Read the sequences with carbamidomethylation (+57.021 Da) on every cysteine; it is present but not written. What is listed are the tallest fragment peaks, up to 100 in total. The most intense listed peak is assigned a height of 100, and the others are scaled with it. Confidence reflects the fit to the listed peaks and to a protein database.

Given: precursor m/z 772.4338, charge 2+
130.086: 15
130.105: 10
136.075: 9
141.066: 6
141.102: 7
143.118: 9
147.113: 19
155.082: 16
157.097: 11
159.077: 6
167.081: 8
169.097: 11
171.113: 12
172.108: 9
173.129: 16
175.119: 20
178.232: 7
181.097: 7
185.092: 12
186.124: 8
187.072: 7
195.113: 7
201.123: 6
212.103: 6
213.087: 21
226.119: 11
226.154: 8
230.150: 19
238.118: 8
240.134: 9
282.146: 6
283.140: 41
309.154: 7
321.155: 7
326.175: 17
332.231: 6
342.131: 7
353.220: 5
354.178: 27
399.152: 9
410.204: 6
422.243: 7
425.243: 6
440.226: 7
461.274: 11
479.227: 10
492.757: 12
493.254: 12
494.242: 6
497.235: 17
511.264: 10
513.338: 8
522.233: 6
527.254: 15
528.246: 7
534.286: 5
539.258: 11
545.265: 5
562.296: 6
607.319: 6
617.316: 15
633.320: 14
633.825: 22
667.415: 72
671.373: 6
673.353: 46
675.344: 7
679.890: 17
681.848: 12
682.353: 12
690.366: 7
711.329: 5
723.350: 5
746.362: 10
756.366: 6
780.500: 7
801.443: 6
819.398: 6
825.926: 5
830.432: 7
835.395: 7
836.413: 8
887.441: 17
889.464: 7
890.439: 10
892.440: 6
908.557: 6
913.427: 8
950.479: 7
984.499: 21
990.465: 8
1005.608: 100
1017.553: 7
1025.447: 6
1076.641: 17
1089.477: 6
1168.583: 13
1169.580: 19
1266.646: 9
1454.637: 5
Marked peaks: 130.09 -> y1-NH3; 147.11 -> y1; 212.10 -> internal GPG; 226.12 -> internal GAP; 283.14 -> b4; 309.15 -> internal PGPG; 354.18 -> internal APGQ; 422.24 -> internal PGPGL; 511.26 -> a7; 513.34 -> y5; 522.23 -> b7-NH3; 539.26 -> b7; 667.42 -> y7; 671.37 -> y15-NH3(2+); 679.89 -> y15(2+); 746.36 -> b10-H2O; 780.50 -> y8; 908.56 -> y10; 1005.61 -> y11; 1076.64 -> y12; 1168.58 -> b15-NH3; 1169.58 -> b15-NH3+i
Best match: GGAPGQAPGALPGPGLVK
Confidence: 99%
Modified residues: none
Elemental formula: C69H114N20O20
Calculated monoisotopic mass: 1542.8518 Da
Precursor error: +0.8 ppm
Intensity explained: 36%
Bond coverage: 9 of 17
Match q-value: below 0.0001
Source protein: Dynactin subunit 1 (Dctn1, O08788)
Taxon: Mus musculus
Measured neutral mass: 1542.853 Da
Residues whose order the peaks leave open: G1-A3, G5-Q6, G9-A10, P12-G13, P14-V17

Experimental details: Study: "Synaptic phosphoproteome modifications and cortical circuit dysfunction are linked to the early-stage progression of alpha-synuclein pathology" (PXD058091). The biological material was derived from Mus musculus. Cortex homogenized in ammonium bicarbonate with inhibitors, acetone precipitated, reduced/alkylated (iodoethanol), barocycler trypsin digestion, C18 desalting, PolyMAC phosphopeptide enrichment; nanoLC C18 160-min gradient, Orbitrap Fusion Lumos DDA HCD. Conditions of this sample: strain: C57; material: sensorimotor cortex homogenate; treatment: alpha-synuclein preformed fibrils; time: 3 months post-injection; extract: phosphopeptide enrichment (PolyMAC). Proteins were proteolysed with trypsin. Instrument and fragmentation method: Orbitrap Fusion Lumos, HCD.